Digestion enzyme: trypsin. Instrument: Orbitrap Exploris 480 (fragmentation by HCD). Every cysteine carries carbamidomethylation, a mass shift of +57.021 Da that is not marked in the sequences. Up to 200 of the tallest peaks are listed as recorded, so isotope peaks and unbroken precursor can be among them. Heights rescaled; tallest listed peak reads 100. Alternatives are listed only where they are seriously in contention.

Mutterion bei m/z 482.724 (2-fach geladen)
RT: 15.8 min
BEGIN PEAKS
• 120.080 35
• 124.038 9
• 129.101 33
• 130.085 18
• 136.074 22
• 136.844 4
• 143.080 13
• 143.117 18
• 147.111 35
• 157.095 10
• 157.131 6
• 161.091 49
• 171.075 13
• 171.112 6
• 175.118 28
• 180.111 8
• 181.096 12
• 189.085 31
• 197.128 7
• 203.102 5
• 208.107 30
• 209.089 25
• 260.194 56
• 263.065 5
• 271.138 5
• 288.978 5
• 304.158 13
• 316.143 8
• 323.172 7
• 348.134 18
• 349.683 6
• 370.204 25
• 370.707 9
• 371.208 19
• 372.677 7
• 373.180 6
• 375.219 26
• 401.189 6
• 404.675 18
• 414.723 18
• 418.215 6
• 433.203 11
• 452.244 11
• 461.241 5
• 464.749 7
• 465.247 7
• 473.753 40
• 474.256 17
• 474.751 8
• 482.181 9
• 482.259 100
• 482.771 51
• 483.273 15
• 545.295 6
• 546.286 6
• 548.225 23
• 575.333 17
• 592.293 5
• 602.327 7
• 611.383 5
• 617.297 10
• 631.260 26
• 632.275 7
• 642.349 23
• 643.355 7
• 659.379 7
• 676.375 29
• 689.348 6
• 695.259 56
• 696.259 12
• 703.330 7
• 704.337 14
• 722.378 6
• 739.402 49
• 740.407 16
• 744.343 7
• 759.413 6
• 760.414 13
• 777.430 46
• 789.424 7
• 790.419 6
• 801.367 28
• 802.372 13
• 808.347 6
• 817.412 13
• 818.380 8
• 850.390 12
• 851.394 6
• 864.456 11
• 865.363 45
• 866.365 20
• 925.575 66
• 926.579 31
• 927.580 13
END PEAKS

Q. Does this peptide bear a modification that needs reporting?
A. Modified: yes (oxidation on M4).

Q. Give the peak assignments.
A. y1 (175.12); y2 (304.16); y3 (433.20); y4 (548.23); y5 (695.26); y5++ (348.13); y6 (808.35); y6++ (404.68); y7 (865.36); b2 (157.10); y5-CH4SO (631.26); y6-CH4SO (744.34); y6-CH4SO++ (372.68); y7-CH4SO (801.37); a2 (129.10); y6-CH4SO++ iso1 (373.18); y5 iso1 (696.26); y7-CH4SO iso1 (802.37); y7 iso1 (866.37)

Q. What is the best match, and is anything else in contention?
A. VGIM[+15.9949]DEER
Reliability: 0.99

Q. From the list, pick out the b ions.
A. b2.

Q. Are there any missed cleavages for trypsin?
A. Missed cleavages: none.

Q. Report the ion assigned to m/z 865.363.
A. That peak, m/z 865.363, is y7: the last 7 residues (GIMDEER), charge 1+.

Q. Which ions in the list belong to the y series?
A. y1, y2, y3, y4, y5, y6 and y7.